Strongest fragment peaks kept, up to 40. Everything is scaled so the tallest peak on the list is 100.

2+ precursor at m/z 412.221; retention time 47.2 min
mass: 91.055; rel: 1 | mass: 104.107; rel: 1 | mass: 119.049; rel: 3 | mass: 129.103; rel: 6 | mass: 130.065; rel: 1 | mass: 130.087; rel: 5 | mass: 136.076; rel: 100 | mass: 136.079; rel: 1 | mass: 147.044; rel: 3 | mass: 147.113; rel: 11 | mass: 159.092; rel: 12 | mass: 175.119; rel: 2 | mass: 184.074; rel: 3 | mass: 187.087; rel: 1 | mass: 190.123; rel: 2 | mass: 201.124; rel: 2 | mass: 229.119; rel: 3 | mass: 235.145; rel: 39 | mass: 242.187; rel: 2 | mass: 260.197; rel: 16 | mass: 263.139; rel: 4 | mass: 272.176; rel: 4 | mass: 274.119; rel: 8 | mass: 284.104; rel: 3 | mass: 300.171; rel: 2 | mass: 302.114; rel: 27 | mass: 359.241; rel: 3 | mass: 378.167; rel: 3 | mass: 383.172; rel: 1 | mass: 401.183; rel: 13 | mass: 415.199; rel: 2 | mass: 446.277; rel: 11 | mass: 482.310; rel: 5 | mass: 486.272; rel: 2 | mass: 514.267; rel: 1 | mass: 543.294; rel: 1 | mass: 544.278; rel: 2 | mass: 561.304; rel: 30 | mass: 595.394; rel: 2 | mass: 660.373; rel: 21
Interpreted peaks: 660.37 y6, 263.14 b2, 561.30 b5, 543.29 b5-H2O, 544.28 b5-NH3, 235.15 a2, 136.08 Y immonium
Best match: YVANLFP
Confidence: 25%
Other contenders: YVANIFP (prob. 25%)
I/L variants: identical fragment masses.
Observed mass: 822.427 Da

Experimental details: This sample is of Homo sapiens origin. Sample conditions: method: Orbitrap Fusion Lumos, trypsin digest, EThcD. Enzyme used for proteolysis: trypsin. The spectra were recorded with HCD fragmentation.